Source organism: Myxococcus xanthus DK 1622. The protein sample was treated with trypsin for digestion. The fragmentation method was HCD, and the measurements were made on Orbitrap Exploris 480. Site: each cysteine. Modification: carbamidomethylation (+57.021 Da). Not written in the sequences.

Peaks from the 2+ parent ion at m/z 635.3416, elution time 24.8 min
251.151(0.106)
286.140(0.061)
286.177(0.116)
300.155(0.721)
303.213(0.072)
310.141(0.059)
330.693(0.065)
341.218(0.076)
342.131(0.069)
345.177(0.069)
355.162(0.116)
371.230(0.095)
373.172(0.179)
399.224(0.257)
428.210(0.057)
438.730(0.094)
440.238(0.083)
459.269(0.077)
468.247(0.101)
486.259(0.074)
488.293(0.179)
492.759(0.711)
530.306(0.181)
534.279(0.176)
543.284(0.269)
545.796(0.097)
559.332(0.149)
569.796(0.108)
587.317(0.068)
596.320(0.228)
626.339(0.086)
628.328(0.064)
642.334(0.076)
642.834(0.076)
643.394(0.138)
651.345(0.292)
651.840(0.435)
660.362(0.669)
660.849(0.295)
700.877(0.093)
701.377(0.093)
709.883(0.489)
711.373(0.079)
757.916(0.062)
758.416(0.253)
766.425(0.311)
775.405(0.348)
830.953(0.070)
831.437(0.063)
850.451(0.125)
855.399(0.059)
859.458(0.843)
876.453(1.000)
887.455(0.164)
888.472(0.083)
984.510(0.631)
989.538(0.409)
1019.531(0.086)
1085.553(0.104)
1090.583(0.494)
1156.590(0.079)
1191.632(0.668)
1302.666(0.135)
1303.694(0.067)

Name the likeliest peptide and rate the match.
IATPEDIANAVR
Reliability: very high, 99%

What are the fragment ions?
  459.269 y4
  530.306 y5
  643.394 y6
  758.416 y7
  887.455 y8
  984.510 y9
  492.759 y9++
  1085.553 y10
  543.284 y10++
  1156.590 y11
  286.177 b3
  534.279 y10-H2O++
  569.796 y11-H2O++
  626.339 precursor-H2O++
  300.155 internal DIA
  342.131 internal PED

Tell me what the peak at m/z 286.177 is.
Peak m/z 286.177 -> b3: the first 3 residues (IAT), charge 1+.

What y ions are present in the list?
y4, y5, y6, y7, y8, y9, y10 and y11.